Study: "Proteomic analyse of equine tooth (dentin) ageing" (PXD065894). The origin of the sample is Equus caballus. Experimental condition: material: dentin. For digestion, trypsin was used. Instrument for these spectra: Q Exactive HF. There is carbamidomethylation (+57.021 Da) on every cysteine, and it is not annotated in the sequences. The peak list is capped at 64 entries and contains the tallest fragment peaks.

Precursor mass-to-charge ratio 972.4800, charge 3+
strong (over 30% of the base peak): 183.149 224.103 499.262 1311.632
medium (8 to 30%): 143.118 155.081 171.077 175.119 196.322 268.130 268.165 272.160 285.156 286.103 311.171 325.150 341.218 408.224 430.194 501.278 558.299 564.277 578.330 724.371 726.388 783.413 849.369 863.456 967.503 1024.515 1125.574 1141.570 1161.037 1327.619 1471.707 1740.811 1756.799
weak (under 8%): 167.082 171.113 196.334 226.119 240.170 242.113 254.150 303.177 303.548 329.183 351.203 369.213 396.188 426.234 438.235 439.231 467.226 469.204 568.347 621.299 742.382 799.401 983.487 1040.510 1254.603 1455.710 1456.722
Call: GLTGPIGPP[+15.9949]GP[+15.9949]AGAP[+15.9949]GDKGETGP[+15.9949]SGPAGPTGAR (25%); GLTGPIGPP[+15.9949]GP[+15.9949]AGAP[+15.9949]GDKGETGPSGP[+15.9949]AGPTGAR (15%); GLTGPIGP[+15.9949]P[+15.9949]GPAGAP[+15.9949]GDKGETGP[+15.9949]SGPAGPTGAR (15%); GLTGPIGP[+15.9949]P[+15.9949]GP[+15.9949]AGAP[+15.9949]GDKGETGPSGPAGPTGAR (10%)
The fragments leave the site open.
Neutral mass: 2914.418 Da
Fragment annotation (first sequence):
175.119 → y1 +R
303.177 → y3 +GA
501.278 → y5 +PT
558.299 → y6 +G
726.388 → y8 +PA
783.413 → y9 +G
983.487 → y11 +P[+15.9949]S
1040.510 → y12 +G
1141.570 → y13 +T
1327.619 → y15 +GE
1455.710 → y16 +K
1740.811 → y19 +P[+15.9949]GD
171.113 → b2 +GL
272.160 → b3 +T
329.183 → b4 +G
426.234 → b5 +P
863.456 → b10
254.150 → b3-H2O
311.171 → b4-H2O
408.224 → b5-H2O
578.330 → b7-H2O
143.118 → a2
226.119 → internal-GPA
242.113 → internal-GP[+15.9949]A
268.130 → internal-GPP[+15.9949]
268.165 → internal-GPI
286.103 → internal-P[+15.9949]GD
325.150 → internal-GPP[+15.9949]G
369.213 → internal-LTGP
430.194 → internal-DKGE
1456.722 → y16 isotope